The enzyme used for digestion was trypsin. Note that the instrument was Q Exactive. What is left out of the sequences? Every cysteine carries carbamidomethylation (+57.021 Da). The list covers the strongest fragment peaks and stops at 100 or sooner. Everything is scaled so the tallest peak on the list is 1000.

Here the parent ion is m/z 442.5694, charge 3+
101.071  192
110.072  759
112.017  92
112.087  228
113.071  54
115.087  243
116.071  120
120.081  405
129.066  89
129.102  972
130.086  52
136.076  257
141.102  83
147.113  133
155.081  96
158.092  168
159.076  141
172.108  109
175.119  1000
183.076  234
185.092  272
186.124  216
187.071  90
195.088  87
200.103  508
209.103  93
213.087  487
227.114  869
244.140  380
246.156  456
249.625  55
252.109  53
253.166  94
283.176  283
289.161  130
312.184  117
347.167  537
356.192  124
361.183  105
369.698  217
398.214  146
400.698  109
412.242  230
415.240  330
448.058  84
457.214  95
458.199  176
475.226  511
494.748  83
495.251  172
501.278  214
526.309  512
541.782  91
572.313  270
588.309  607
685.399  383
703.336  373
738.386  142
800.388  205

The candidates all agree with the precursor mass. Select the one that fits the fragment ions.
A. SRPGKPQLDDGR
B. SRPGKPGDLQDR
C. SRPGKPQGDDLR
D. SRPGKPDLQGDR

SRPGKPDLQGDR, candidate D.

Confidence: near certain
Peak annotations:
  175.119 y1
  347.167 y3
  475.226 y4
  588.309 y5
  703.336 y6
  800.388 y7
  400.698 y7++
  541.782 y10++
  244.140 b2
  398.214 b4
  526.309 b5
  312.184 b6++
  738.386 b7
  369.698 b7++
  158.092 y1-NH3
  457.214 y4-H2O
  458.199 y4-NH3
  227.114 b2-NH3
  361.183 b7-NH3++
  155.081 int PG
  185.092 int PD-CO
  186.124 int GK
  213.087 int PD
  283.176 int PGK
  101.071 imm. Q
  112.087 imm. R-NH3